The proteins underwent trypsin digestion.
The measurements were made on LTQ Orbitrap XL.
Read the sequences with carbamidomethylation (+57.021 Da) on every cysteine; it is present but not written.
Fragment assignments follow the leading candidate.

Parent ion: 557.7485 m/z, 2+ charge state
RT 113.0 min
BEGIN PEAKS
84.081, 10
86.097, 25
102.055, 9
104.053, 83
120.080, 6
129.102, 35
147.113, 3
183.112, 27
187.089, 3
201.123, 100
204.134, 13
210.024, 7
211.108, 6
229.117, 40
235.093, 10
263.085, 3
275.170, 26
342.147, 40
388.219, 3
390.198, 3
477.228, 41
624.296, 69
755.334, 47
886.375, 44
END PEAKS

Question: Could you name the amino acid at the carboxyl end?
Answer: K, lysine.

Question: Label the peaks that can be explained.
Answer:
m/z 84.081: K-NH3 immonium
m/z 102.055: a1
m/z 104.053: M immonium
m/z 120.080: F immonium
m/z 129.102: y1-H2O
m/z 147.113: y1
m/z 201.123: a2
m/z 204.134: y2
m/z 211.108: b2-H2O
m/z 229.117: b2
m/z 235.093: internal MM-CO
m/z 263.085: internal MM
m/z 275.170: y3
m/z 342.147: b3-H2O
m/z 390.198: y4
m/z 477.228: y5
m/z 624.296: y6
m/z 755.334: y7
m/z 886.375: y8

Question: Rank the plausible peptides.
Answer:
1. EVMMFSDAGK [confident, 99%]

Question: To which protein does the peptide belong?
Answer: DNA gyrase subunit A (gyrA, Q88M08), residues 737 to 746.

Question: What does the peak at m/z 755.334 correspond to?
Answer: Identity of m/z 755.334: y7 - the last 7 residues (MFSDAGK), charge 1+.